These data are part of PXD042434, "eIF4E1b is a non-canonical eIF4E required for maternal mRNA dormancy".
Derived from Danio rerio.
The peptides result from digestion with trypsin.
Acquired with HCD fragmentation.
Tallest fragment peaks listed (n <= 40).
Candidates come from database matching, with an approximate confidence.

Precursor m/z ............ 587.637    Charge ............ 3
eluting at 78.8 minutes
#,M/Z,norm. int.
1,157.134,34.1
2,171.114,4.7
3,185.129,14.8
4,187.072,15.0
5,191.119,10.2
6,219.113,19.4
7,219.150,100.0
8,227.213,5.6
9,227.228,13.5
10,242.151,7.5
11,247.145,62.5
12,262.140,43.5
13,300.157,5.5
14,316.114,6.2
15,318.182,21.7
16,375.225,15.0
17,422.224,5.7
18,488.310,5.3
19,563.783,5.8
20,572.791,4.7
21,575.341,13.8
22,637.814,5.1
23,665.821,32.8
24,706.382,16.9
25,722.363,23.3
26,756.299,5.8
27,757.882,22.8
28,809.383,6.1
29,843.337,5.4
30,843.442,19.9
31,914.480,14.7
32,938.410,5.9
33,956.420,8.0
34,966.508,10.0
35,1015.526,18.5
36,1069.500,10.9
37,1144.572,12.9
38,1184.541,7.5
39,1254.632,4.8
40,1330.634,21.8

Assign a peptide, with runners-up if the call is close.
VFALGEETAHMSLIDK
Confidence in the match: 99%

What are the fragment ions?
  157.134 internal-AL-28
  171.114 internal-LG
  185.129 internal-AL
  187.072 internal-GE
  191.119 internal-FA-28
  219.113 internal-FA
  219.150 a2
  242.151 internal-ALG
  247.145 b2
  262.140 y2
  300.157 internal-LGE
  316.114 internal-GEE
  318.182 b3
  375.225 y3
  422.224 y7(2+)
  488.310 y4
  563.783 y10-18(2+)
  572.791 y10(2+)
  575.341 y5
  665.821 y12(2+)
  706.382 y6
  722.363 y13(2+)
  757.882 y14(2+)
  843.442 y7
  914.480 y8
  1015.526 y9
  1144.572 y10
  1330.634 y12